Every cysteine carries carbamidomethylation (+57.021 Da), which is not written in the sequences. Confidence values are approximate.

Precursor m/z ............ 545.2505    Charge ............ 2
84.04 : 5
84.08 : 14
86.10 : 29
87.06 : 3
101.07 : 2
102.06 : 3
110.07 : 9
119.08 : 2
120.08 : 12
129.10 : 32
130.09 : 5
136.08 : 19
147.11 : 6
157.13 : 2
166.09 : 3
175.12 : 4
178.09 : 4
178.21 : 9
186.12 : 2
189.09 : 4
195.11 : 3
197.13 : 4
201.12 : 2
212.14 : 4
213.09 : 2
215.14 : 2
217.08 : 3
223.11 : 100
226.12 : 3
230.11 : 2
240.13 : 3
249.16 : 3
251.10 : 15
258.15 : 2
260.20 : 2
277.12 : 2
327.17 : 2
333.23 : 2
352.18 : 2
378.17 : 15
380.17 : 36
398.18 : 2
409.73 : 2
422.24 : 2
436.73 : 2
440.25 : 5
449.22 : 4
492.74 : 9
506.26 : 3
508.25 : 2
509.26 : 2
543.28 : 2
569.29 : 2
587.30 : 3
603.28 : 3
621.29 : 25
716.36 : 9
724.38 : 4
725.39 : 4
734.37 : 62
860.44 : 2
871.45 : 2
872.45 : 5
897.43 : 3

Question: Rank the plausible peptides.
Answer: SEQYLLT(ph)R, 0.85; or S(ph)EQYLLTR, 0.05
The fragments leave the site open.

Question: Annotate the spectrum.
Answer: {"E-18 immonium": 84.04, "L/I immonium": 86.10, "Q immonium": 101.07, "E immonium": 102.06, "Y immonium": 136.08, "y1": 175.12, "a2": 189.09, "b2": 217.08, "y7-18^2+": 492.74, "b5-18": 603.28, "b5": 621.29, "b6-18": 716.36, "b6": 734.37}